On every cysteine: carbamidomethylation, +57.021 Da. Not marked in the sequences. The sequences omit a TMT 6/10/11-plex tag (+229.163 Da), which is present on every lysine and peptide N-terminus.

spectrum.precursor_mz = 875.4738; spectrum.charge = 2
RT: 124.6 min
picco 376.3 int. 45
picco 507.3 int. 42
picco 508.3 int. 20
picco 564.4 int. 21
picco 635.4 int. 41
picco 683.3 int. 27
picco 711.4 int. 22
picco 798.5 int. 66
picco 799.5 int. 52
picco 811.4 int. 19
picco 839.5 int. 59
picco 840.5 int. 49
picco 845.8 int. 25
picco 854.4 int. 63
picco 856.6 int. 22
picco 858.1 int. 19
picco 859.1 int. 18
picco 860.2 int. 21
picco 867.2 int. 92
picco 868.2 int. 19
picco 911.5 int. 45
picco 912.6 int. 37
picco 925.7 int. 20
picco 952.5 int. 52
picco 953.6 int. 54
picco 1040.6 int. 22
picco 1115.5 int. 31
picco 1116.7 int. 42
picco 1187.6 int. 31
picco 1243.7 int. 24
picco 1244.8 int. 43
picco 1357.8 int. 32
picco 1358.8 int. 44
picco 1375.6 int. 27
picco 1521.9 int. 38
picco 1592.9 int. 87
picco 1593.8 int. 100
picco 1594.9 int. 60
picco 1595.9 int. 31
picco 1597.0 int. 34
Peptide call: YGNFQLYQMK (confident)
Modifications: only the fixed ones | Theoretical neutral mass: 1748.9326 Da | Bond coverage: 8 of 9 | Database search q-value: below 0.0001 | From protein: Interferon-induced protein with tetratricopeptide repeats 2 (IFIT2, P09913)
Peak annotations: y4 at 798.5; b5 at 839.5; b6 at 952.5; y1 at 376.3; y5 at 911.5; y2 at 507.3; y3 at 635.4; y9 at 1357.8; b7 at 1115.5; a4 at 683.3; b8 at 1243.7; b4 at 711.4; b3 at 564.4; a5 at 811.4

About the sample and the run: Sample species: Homo sapiens. The digesting enzyme was trypsin. The instrument was Orbitrap Fusion, and the fragmentation method was CID. Fragments were measured at unit resolution, so match them within 0.5 m/z.